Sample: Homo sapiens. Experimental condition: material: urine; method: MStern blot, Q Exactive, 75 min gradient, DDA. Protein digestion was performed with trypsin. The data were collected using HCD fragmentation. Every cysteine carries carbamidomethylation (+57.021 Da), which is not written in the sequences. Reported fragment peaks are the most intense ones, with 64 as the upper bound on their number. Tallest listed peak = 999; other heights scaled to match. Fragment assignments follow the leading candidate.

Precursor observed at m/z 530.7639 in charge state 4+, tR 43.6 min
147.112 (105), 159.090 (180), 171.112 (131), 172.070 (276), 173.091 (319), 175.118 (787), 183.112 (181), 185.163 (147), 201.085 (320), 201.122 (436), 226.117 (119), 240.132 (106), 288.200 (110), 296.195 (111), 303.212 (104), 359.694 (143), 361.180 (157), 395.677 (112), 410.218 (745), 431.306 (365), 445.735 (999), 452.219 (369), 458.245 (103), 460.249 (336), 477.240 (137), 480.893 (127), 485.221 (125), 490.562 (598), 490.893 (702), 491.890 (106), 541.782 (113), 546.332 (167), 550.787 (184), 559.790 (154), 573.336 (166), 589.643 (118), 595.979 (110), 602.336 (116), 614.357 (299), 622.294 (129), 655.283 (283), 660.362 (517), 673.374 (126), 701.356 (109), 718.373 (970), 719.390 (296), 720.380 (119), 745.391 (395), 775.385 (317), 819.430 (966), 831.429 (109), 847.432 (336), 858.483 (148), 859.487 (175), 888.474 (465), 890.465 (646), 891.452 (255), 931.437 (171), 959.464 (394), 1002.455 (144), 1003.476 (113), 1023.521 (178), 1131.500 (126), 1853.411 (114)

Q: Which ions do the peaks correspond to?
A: 175.118 y1 | 303.212 y2 | 431.306 y3 | 546.332 y4 | 718.373 y6 | 359.694 y6 2+ | 240.132 y6 3+ | 819.430 y7 | 410.218 y7 2+ | 890.465 y8 | 445.735 y8 2+ | 559.790 y10 2+ | 655.283 b5 | 1002.455 b8 | 1131.500 b9 | 701.356 y6-NH3 | 550.787 y10-H2O 2+ | 171.112 int. VA | 173.091 int. AT | 201.085 int. AE

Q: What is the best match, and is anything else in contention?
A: GDYYRYLAEVATGDDKKR (99%)